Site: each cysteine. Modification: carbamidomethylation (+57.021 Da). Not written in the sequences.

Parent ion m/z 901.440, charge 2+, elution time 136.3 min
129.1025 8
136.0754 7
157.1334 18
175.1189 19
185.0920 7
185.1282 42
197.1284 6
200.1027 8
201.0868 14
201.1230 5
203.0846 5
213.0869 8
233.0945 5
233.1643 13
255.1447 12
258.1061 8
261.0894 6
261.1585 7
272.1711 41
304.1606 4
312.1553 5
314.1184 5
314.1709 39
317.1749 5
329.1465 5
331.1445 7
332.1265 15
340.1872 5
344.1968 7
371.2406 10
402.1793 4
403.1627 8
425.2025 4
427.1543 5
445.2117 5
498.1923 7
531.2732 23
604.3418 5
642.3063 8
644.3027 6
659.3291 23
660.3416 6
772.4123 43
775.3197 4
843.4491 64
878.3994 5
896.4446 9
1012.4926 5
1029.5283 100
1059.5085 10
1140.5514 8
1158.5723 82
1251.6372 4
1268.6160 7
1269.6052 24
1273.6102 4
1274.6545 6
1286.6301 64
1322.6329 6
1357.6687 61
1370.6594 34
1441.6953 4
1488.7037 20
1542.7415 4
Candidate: LAEMAQEWALQCVPR
Chance of being right: 99%
Modified residues: only the fixed ones; Explained intensity: 80%; Cleavages seen: 13 of 14; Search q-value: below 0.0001; Measured neutral mass: 1800.865 Da; Residues the ladder does not order: L1-A2
Fragment annotation:
129.1025 8 unassigned
136.0754 7 unassigned
157.1334 18 a2
175.1189 19 y1
185.0920 7 unassigned
185.1282 42 b2
197.1284 6 VP internal
200.1027 8 AQ internal
201.0868 14 AE internal
201.1230 5 unassigned
203.0846 5 MA internal
213.0869 8 unassigned
233.0945 5 EM-28 internal
233.1643 13 unassigned
255.1447 12 y2-17
258.1061 8 QE internal
261.0894 6 EM internal
261.1585 7 unassigned
272.1711 41 y2
304.1606 4 unassigned
312.1553 5 unassigned
314.1184 5 AEM-18 internal
314.1709 39 b3
317.1749 5 unassigned
329.1465 5 AQE internal
331.1445 7 MAQ internal
332.1265 15 AEM internal
340.1872 5 unassigned
344.1968 7 unassigned
371.2406 10 y3
402.1793 4 LQC internal
403.1627 8 AEMA internal
425.2025 4 unassigned
427.1543 5 unassigned
445.2117 5 b4
498.1923 7 unassigned
531.2732 23 y4
604.3418 5 unassigned
642.3063 8 y5-17
644.3027 6 b6
659.3291 23 y5
660.3416 6 unassigned
772.4123 43 y6
775.3197 4 unassigned
843.4491 64 y7
878.3994 5 unassigned
896.4446 9 unassigned
1012.4926 5 unassigned
1029.5283 100 y8
1059.5085 10 unassigned
1140.5514 8 y9-18
1158.5723 82 y9
1251.6372 4 unassigned
1268.6160 7 y10-18
1269.6052 24 y10-17
1273.6102 4 unassigned
1274.6545 6 unassigned
1286.6301 64 y10
1322.6329 6 unassigned
1357.6687 61 y11
1370.6594 34 unassigned
1441.6953 4 unassigned
1488.7037 20 y12
1542.7415 4 unassigned

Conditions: The biological source of the sample is Schistosoma mansoni. For digestion, trypsin was used.